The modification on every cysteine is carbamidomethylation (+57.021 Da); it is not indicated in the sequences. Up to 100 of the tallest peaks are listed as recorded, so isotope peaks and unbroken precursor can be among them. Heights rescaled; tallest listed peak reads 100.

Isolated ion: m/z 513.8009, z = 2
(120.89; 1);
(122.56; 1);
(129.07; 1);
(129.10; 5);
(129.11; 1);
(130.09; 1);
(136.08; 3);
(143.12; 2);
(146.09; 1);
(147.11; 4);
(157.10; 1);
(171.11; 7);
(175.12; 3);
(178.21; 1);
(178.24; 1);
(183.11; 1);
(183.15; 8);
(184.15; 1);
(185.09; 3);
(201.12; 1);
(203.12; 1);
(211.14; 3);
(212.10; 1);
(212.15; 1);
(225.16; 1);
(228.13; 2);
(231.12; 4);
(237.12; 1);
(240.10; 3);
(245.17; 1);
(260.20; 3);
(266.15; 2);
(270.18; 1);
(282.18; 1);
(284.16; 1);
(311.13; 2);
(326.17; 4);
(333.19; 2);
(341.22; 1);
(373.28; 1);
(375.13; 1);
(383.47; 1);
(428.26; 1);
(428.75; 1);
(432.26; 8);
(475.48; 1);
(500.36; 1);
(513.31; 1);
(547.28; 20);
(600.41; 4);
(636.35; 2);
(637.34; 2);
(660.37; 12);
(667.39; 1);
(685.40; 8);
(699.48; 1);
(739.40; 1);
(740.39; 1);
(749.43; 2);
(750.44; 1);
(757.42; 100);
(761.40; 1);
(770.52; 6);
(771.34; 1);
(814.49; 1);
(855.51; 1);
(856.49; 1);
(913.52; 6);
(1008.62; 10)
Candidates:
- LGVPLDVSAR, 99%
Formula: C45H79N13O14
Intensity explained: 68%
Bonds covered: 8 of 9
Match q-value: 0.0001
Protein: Protein peste-like isoform X1 (LOC113497454, A0A7E5VWV3)
Residues: 405-414
Precursor neutral mass: 1025.587 Da
Stretches of unproven order: S8-A9
Peaks accounted for:
  175.12 y1
  333.19 y3
  432.26 y4
  547.28 y5
  660.37 y6
  757.42 y7
  856.49 y8
  428.75 y8²⁺
  913.52 y9
  171.11 b2
  270.18 b3
  740.39 y7-NH3
  143.12 a2
  129.10 int. GV-CO
  157.10 int. GV
  183.15 int. PL-CO
  211.14 int. PL
  326.17 int. PLD
  184.15 int. PL-CO+i
  212.15 int. PL+i

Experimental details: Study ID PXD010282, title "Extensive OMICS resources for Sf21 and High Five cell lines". The study covers Spodoptera frugiperda and Trichoplusia ni. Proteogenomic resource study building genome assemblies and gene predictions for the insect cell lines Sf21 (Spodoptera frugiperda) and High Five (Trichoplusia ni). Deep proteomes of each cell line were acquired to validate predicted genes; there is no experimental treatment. Digestion enzyme: trypsin. Where isotope peaks gave a fragment's charge, it was converted to its singly charged m/z.